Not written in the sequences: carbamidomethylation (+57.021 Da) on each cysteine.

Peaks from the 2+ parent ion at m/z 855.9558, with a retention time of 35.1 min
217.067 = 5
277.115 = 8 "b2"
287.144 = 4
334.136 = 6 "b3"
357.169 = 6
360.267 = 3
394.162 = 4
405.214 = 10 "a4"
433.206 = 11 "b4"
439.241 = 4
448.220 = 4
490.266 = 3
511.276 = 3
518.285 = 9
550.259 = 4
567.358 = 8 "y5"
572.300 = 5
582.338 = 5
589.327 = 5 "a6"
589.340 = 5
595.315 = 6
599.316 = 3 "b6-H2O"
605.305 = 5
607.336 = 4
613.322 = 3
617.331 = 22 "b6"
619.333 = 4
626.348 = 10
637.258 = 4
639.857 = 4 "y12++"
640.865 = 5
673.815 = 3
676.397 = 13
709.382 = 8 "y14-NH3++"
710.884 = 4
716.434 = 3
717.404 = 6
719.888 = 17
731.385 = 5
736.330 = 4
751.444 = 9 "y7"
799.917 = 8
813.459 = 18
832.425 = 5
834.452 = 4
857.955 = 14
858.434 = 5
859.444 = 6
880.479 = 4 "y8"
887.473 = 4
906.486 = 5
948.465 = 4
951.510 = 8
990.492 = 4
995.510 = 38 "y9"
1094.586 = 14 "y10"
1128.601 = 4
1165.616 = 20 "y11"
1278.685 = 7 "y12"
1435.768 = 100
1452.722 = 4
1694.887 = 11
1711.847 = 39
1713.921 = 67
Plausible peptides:
1) FEGVLAVDEPSHAVIK (very high, 99%)
Mods: none | Formula: C78H123N19O24 | Mass error: -1.0 ppm | Cleavages seen: 9 of 15 | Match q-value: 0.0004 | Source protein: Spermidine/putrescine import ATP-binding protein PotA (potA, A0A0H3CCT0) | Precursor neutral mass: 1709.897 Da | Peptide ends: one end was not made by the enzyme

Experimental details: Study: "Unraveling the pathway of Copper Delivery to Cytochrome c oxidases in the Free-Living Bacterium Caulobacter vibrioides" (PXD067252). Sampled organism(s): Caulobacter vibrioides NA1000. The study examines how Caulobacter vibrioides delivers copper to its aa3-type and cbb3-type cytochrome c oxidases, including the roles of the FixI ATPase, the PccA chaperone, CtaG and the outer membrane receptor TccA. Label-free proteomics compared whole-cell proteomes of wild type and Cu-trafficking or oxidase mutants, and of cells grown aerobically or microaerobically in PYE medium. Sample conditions: strain: NA1000; material: whole cells. Digestion was done with trypsin. Instrument | timsTOF Pro.